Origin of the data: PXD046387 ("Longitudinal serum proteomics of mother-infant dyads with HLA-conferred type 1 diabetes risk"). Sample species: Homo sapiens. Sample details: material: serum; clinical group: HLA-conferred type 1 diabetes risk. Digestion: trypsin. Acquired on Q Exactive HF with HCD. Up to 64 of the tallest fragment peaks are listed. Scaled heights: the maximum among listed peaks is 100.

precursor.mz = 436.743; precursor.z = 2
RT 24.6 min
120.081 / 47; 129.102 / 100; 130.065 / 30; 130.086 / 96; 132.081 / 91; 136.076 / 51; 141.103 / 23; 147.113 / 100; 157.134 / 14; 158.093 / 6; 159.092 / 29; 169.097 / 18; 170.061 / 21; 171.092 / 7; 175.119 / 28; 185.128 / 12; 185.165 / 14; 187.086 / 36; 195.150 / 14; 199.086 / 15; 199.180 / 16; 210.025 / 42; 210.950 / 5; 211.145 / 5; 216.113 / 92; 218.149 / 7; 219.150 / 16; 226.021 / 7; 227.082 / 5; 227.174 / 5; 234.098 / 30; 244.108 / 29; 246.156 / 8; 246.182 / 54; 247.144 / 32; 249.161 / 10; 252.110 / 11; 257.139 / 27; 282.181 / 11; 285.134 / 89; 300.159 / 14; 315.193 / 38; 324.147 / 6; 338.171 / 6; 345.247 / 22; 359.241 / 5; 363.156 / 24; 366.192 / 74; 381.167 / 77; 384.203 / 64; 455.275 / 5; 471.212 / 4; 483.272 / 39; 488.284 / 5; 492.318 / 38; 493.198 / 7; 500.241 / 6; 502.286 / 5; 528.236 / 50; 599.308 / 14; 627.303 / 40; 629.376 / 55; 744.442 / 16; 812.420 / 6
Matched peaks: immonium F 120.08 | y1-H2O 129.10 | y1-NH3 130.09 | y1 147.11 | immonium W 159.09 | a2 216.11 | internal FV-CO 219.15 | b2 244.11 | y2 246.18 | internal FV 247.14 | internal HF-CO 257.14 | internal HF 285.13 | y5^2 315.19 | internal WH 324.15 | y3 345.25 | b3-H2O 363.16 | b3 381.17 | internal HFV 384.20 | internal WHF 471.21 | internal HFVV 483.27 | y4 492.32 | a4 500.24 | b4 528.24 | a5 599.31 | b5 627.30 | y5 629.38
Suggested sequence: GWHFVVK - very high, 98%
Formula: C44H61N11O8
Monoisotopic mass: 871.4705 Da
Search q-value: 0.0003
Organism: Homo sapiens
Order not shown by the fragments: G1-W2